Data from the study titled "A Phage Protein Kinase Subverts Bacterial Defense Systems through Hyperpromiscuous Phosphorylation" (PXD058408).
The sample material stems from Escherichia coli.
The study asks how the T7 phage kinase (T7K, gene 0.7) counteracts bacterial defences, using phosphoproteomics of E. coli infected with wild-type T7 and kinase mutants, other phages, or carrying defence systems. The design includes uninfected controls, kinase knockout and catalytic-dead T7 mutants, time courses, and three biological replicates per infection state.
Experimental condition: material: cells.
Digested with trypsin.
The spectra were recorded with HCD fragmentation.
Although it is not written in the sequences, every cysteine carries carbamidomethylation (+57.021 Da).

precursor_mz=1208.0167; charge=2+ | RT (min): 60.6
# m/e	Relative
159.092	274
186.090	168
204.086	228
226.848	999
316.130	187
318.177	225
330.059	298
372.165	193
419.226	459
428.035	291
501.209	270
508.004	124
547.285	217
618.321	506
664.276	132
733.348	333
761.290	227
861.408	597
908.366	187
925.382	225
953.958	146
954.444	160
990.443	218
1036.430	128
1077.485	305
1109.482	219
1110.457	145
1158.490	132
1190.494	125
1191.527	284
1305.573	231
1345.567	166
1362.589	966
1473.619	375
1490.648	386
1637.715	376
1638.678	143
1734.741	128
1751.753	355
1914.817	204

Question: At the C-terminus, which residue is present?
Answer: K = lysine.

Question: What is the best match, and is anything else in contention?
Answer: GQWEYNFQGNNSEGADAQTGNK
Estimated confidence: secure, 99%
Also possible: none found

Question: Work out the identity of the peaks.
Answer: y3+ +GNK = 318.177 | y4+ +T = 419.226 | y5+ +Q = 547.285 | y6+ +A = 618.321 | y7+ +D = 733.348 | y9+ +GA = 861.408 | y10+ +E = 990.443 | y11+ +S = 1077.485 | y12+ +N = 1191.527 | y13+ +N = 1305.573 | y14+ +G = 1362.589 | y15+ +Q = 1490.648 | y16+ +F = 1637.715 | y17+ +N = 1751.753 | y18+ +Y = 1914.817 | b2+ +GQ = 186.090 | b3+ +W = 372.165 | b4+ +E = 501.209 | b5+ +Y = 664.276 | b7+ +NF = 925.382 | b9+ +QG = 1110.457 | y14-NH3+ = 1345.567 | y15-NH3+ = 1473.619 | y17-NH3+ = 1734.741 | b6-NH3+ = 761.290 | b7-NH3+ = 908.366 | b8-NH3+ = 1036.430 | WE internal = 316.130 | imm(W) = 159.092

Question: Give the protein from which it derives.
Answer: Outer membrane porin F (ompF, P02931), residues 81 to 102.

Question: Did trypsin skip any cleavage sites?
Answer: Zero missed sites.